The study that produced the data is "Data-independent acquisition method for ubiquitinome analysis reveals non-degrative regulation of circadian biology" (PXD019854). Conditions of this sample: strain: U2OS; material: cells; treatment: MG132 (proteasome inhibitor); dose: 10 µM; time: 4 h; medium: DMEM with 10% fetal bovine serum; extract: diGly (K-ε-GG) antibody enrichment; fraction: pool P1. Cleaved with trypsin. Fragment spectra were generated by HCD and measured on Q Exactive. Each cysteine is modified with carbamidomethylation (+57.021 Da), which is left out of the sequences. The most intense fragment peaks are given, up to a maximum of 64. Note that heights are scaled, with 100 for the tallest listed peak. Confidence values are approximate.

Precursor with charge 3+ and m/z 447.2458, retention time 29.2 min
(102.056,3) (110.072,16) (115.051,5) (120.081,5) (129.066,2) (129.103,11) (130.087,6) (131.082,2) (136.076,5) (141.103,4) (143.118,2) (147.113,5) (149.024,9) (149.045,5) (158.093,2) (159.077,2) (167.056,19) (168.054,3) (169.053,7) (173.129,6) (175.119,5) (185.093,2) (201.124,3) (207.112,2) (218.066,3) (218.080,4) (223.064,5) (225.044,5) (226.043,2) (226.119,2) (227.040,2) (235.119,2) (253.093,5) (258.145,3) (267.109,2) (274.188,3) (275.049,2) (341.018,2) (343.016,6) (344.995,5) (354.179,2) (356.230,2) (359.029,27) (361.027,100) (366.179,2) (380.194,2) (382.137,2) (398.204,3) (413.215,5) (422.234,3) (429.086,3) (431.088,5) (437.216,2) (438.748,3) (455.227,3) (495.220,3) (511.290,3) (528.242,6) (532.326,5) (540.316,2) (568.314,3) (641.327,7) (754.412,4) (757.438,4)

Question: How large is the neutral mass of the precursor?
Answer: The calculation (m/z − 1.00728) × 3 returns 1338.716 Da.

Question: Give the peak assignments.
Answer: y1 +K 147.113, y3 +HE 413.215, y3++ 207.112, y4 +D 528.242, y5 +L 641.327, y6 +L 754.412, y1-H2O 129.103, y1-NH3 130.087, y2-H2O 258.145, b3-H2O 455.227, b4-H2O 568.314, a1 102.056, Imm-H 110.072

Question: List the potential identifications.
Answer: ETK(gg)ILLDHEK
Confidence: very high, 99%

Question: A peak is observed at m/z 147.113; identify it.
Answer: Ion y1 is the peak at m/z 147.113: the last residue (K), charge 1+.